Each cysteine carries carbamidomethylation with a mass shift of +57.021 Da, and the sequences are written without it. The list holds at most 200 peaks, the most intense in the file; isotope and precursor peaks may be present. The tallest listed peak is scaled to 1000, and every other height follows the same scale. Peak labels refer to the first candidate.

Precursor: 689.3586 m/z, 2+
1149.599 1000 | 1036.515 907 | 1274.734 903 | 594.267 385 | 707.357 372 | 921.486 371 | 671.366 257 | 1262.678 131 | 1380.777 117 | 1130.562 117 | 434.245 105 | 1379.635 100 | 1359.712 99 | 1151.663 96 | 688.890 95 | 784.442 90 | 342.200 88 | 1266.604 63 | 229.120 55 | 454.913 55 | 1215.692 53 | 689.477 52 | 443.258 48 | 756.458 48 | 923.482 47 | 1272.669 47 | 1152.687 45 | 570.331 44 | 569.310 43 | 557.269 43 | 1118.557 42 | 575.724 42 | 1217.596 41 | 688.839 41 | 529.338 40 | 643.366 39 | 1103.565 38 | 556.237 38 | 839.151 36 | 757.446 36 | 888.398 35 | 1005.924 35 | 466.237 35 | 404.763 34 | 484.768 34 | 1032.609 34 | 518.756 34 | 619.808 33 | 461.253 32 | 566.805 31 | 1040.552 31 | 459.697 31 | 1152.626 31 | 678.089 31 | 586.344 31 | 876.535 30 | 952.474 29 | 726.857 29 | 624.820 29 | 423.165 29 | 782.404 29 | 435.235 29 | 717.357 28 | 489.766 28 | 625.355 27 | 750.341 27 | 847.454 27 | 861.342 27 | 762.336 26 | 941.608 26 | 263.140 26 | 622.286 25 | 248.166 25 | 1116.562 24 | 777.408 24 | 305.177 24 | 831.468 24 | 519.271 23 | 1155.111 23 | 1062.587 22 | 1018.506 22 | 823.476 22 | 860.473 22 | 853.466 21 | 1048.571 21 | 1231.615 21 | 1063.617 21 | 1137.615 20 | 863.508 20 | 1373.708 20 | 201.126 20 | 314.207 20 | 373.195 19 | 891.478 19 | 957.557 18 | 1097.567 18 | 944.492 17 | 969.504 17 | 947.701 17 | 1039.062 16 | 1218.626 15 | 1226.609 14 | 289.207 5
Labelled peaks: 248.166: y2 +TK, 434.245: y3 +W, 594.267: y4 +C, 707.357: y5 +I, 921.486: y6 +K(+86.04), 461.253: y6(2+), 1036.515: y7 +D, 518.756: y7(2+), 1149.599: y8 +I, 1262.678: y9 +L, 229.120: b2 +DL, 342.200: b3 +I, 671.366: b5 +DK(+86.04), 784.442: b6 +I, 944.492: b7 +C, 1130.562: b8 +W, 1231.615: b9 +T, 1018.506: y7-H2O, 557.269: b8-NH3(2+), 201.126: a2, 314.207: a3, 643.366: a5
Top candidate: DLIDK(+86.04)ICWTK (90%)
Modifications: hydroxyisobutyrylation on K5
Formula: C62H100N14O19S
Calculated mass: 1376.7010 Da
Error: +1.2 ppm
Bonds covered: 9 of 9
Organism: Mus musculus
Observed mass: 1376.703 Da

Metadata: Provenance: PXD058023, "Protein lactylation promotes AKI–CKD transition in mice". Organism(s): Mus musculus. Sample conditions: material: kidney. Protease for the digest: trypsin. The data come from timsTOF Pro. Where isotope peaks gave a fragment's charge, it was converted to its singly charged m/z.